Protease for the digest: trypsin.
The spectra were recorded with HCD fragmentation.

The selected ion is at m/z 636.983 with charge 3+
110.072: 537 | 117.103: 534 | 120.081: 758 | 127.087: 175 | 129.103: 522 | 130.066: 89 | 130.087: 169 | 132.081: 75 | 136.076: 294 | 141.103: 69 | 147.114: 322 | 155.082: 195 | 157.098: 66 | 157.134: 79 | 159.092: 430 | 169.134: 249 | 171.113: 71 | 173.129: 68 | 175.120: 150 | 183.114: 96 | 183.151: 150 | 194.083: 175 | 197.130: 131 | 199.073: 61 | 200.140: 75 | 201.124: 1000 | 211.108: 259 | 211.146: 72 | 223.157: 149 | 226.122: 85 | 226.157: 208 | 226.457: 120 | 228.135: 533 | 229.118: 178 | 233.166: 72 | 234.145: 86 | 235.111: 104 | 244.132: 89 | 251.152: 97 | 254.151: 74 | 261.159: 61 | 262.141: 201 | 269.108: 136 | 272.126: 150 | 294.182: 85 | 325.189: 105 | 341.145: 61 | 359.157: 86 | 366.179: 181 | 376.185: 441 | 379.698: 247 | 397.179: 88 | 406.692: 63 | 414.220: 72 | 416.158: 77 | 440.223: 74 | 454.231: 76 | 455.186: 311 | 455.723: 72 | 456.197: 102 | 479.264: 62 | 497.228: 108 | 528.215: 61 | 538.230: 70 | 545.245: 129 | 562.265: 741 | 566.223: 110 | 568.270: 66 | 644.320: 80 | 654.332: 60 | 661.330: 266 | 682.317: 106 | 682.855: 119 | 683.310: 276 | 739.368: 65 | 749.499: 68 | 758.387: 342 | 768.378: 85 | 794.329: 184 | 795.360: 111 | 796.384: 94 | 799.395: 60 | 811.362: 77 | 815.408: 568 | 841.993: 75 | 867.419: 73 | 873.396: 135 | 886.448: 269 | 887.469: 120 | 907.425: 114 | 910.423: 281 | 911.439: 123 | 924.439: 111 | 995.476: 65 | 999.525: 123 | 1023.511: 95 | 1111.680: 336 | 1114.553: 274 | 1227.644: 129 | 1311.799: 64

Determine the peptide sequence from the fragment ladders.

Precursor: m/z 636.983; charge: 3+; neutral mass: 1907.927 Da.

y ladder as read from the C-terminus, with water plus a proton (19.018) as the base:
y1 147.114: +128.096 = K
y2 262.141: +115.027 = D
y3 376.185: +114.044 = N
y4 562.265: +186.080 = W
y5 661.330: +99.065 = V
y6 758.387: +97.057 = P
y7 815.408: +57.021 = G
y8 886.448: +71.040 = A
y9 999.525: +113.077 = L/I
y10 1114.553: +115.028 = D
y11 1227.644: +113.091 = L/I
Intact peptide (MH+) less the final y ion: 681.29 = residues left unassigned

We read the b series from the N-terminus, starting from a proton (1.007):
b2 228.135: +227.128 = a gap, perhaps A + R, or L/I + N, or Q + V
b3 414.220: +186.085 = W
b5 682.317: +268.097 = a gap, perhaps H + M
b7 910.423: +228.106 = a gap, perhaps D + L/I, or E + V, or M + P
b8 1023.511: +113.088 = L/I

Reading, N- to C-terminus: <gap 227.128>W<gap 268.097>LDLAGPVWNDK (unresolved stretches are given as masses). Read L as L or I.

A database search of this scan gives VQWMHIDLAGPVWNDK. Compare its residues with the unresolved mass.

Gap 227.128 -> VQ (227.127)
Gap 268.097 -> MH (268.099)
Total: 1907.935 Da calculated, 1907.927 Da from the precursor.

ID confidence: 0.99
Ion assignments: 201.12 internal-ID-CO, 562.27 y4, 815.41 y7, 110.07 immonium H, 228.14 b2, 129.10 y1-H2O, 376.19 y3, 159.09 immonium W, 758.39 y6, 147.11 y1, 455.19 internal-WMH, 910.42 b7, 1114.55 y10, 886.45 y8, 661.33 y5, 211.11 b2-NH3, 169.13 internal-PV-CO, 379.70 y6 2+, 262.14 y2, 155.08 internal-GP, 366.18 internal-HID, 229.12 internal-ID, 127.09 internal-GP-CO, 130.09 y1-NH3, 223.16 internal-HI-CO, 269.11 internal-MH, 197.13 internal-PV, 1227.64 y11, 999.53 y9, 682.86 y12 2+, 682.32 b5, 325.19 internal-AGPV, 251.15 internal-HI, 1023.51 b8, 244.13 y2-H2O, 359.16 y3-NH3, 226.12 internal-AGP, 416.16 internal-WND, 200.14 a2, 254.15 internal-GPV, 414.22 b3, 568.27 internal-WMHI, 739.37 y13-H2O 2+, 479.26 internal-HIDL